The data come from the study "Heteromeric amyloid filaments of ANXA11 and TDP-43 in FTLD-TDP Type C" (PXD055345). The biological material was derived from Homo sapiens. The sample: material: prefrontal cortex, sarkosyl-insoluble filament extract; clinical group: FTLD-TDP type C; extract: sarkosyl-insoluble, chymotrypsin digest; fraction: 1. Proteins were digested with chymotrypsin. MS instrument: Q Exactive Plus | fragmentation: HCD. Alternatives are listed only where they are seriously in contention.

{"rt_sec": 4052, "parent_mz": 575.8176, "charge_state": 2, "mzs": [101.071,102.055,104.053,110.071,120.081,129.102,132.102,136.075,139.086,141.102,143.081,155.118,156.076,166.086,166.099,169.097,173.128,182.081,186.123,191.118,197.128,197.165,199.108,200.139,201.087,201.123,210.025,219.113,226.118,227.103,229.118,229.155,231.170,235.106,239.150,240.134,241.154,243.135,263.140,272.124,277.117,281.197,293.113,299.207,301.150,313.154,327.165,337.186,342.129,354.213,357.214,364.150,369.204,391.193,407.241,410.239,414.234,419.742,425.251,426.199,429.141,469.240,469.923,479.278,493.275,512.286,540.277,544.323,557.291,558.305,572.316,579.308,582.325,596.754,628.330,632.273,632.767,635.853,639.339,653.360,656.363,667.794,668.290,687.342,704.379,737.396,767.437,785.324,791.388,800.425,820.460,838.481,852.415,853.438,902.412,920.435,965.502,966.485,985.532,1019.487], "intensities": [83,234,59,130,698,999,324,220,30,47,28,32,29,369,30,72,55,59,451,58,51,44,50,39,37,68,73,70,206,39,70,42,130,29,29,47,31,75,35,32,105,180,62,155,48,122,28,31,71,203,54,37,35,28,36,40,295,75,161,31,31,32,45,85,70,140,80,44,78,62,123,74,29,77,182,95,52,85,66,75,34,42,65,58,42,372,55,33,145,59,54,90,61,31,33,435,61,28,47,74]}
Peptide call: GKLDPQKAFF, 0.99
Molecular formula: C55H83N13O14 | Theoretical neutral mass: 1149.6182 Da | Mass error: +2.1 ppm | Intensity explained: 40% | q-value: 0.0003 | Protein: Peroxisomal multifunctional enzyme type 2 (HSD17B4, P51659) | Taxon: Homo sapiens | Measured neutral mass: 1149.621 Da | Order not shown by the fragments: G1-K2, P5-Q6
Fragment matches:
101.071	immonium Q
120.081	immonium F
166.086	y1
169.097	b2-17
186.123	b2
281.197	b3-18
299.207	b3
313.154	y2
354.213	internal PQK
357.214	internal KLD
369.204	y6^2
414.234	b4
419.742	b8^2
425.251	internal PQKA
469.240	internal DPQK
493.275	b9^2
512.286	y4
572.316	internal PQKAF
639.339	b6
737.396	y6
767.437	b7
820.460	b8-18
838.481	b8
852.415	y7
965.502	y8
985.532	b9